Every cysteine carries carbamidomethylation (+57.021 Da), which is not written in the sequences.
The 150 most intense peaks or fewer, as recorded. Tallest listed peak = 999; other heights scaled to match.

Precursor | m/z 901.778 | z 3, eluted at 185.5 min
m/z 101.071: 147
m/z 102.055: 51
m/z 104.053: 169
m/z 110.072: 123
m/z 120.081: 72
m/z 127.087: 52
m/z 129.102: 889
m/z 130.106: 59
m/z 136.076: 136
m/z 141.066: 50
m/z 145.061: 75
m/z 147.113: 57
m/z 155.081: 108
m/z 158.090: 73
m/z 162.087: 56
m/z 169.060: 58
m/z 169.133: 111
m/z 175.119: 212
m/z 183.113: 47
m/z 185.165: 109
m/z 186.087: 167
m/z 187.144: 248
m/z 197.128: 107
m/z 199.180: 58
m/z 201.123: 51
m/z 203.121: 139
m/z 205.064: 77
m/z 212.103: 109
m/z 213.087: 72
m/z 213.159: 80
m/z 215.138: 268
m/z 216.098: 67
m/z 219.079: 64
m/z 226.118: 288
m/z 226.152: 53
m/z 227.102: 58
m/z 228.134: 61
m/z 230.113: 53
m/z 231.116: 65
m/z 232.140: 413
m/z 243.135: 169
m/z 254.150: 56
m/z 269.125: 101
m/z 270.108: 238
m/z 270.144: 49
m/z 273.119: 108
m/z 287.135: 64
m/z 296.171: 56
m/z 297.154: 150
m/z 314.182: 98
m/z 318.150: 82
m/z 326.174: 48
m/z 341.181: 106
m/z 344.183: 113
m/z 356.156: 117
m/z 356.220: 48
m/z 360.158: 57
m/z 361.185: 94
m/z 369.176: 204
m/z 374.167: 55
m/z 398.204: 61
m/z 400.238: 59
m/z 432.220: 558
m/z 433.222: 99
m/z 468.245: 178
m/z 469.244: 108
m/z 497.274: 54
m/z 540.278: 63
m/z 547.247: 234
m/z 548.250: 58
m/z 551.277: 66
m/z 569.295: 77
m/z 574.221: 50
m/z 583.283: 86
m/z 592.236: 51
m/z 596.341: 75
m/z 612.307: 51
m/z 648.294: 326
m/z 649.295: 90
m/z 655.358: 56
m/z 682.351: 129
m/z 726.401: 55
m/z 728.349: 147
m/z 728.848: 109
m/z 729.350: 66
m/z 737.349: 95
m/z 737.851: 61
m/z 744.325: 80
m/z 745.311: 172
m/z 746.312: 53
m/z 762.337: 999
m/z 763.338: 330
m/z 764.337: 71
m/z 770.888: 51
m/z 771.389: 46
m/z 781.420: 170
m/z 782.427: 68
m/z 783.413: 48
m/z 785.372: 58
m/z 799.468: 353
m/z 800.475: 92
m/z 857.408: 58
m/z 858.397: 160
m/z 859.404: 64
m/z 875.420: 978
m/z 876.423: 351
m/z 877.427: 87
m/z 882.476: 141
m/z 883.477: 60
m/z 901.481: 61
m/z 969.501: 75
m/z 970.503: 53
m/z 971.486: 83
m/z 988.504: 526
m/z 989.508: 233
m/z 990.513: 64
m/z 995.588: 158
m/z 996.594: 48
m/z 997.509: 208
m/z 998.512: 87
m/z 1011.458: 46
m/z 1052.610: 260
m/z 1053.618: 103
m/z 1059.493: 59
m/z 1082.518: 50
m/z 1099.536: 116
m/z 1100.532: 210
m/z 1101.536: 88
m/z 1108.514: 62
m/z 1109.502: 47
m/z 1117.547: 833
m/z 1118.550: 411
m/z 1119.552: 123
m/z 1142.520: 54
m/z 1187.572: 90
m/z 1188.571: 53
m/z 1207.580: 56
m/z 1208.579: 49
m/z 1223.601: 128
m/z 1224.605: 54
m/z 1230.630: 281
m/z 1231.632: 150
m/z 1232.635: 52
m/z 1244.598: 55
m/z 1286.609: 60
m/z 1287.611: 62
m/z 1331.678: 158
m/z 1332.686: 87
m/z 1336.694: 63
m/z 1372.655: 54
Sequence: ANKPGDVVTSMSGQTIEILNTDAEGR [confident]
Chemical formula: C111H187N33O43S | Calculated monoisotopic mass: 2702.3181 Da | Intensity explained: 71% | Cleavages seen: 21 of 25 | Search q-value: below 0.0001 | Protein: Probable cytosol aminopeptidase (pepA, Q7WD42) | Protein positions: 332-357 | Order not shown by the fragments: A1-N2, P4-D6, T9-S10
Annotation: 175.119 -> y1+; 232.140 -> y2+; 361.185 -> y3+; 432.220 -> y4+; 547.247 -> y5+; 648.294 -> y6+; 762.337 -> y7+; 875.420 -> y8+; 988.504 -> y9+; 1117.547 -> y10+; 1230.630 -> y11+; 1331.678 -> y12+; 186.087 -> b2+; 314.182 -> b3+; 583.283 -> b6+; 682.351 -> b7+; 781.420 -> b8+; 969.501 -> b10+; 1100.532 -> b11+; 1187.572 -> b12+; 1244.598 -> b13+; 1372.655 -> b14+; 737.349 -> b15++; 744.325 -> y7-H2O+; 745.311 -> y7-NH3+; 857.408 -> y8-H2O+; 858.397 -> y8-NH3+; 1099.536 -> y10-H2O+; 169.060 -> b2-NH3+; 296.171 -> b3-H2O+; 297.154 -> b3-NH3+; 226.118 -> b5-NH3++; 728.349 -> b15-H2O++; 158.090 -> a2+; 127.087 -> internal-PG-CO; 145.061 -> internal-SG; 155.081 -> internal-PG; 183.113 -> internal-VT-H2O; 187.144 -> internal-TI-CO; 197.128 -> internal-TI-H2O; 201.123 -> internal-VT; 212.103 -> internal-QT-H2O; 215.138 -> internal-TI; 216.098 -> internal-NT; 219.079 -> internal-SM; 228.134 -> internal-LN; 230.113 -> internal-QT; 243.135 -> internal-IE; 269.125 -> internal-GQT-H2O; 270.108 -> internal-PGD; 273.119 -> internal-SGQ; 287.135 -> internal-GQT; 326.174 -> internal-TIE-H2O; 344.183 -> internal-TIE; 356.220 -> internal-IEI; 369.176 -> internal-PGDV; 374.167 -> internal-SGQT; 398.204 -> internal-KPGD; 468.245 -> internal-PGDVV; 569.295 -> internal-PGDVVT; 101.071 -> Q immonium; 102.055 -> E immonium; 104.053 -> M immonium; 433.222 -> y4+ isotope; 469.244 -> internal-PGDVV isotope; 548.250 -> y5+ isotope; 649.295 -> y6+ isotope; 728.848 -> b15-H2O++ isotope; 729.350 -> b15-H2O++ 2nd isotope; 737.851 -> b15++ isotope; 746.312 -> y7-NH3+ isotope; 763.338 -> y7+ isotope; 764.337 -> y7+ 2nd isotope; 782.427 -> b8+ isotope; 859.404 -> y8-NH3+ isotope; 876.423 -> y8+ isotope; 877.427 -> y8+ 2nd isotope; 970.503 -> b10+ isotope; 989.508 -> y9+ isotope; 990.513 -> y9+ 2nd isotope; 1101.536 -> b11+ isotope; 1118.550 -> y10+ isotope; 1119.552 -> y10+ 2nd isotope; 1188.571 -> b12+ isotope; 1231.632 -> y11+ isotope; 1232.635 -> y11+ 2nd isotope; 1332.686 -> y12+ isotope

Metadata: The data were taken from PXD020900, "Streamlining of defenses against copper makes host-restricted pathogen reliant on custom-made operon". Sample from Bordetella bronchiseptica. The sample: material: cells; medium: Stainer-Scholte medium. Enzymatic digestion was performed using trypsin. Data were collected on Q Exactive.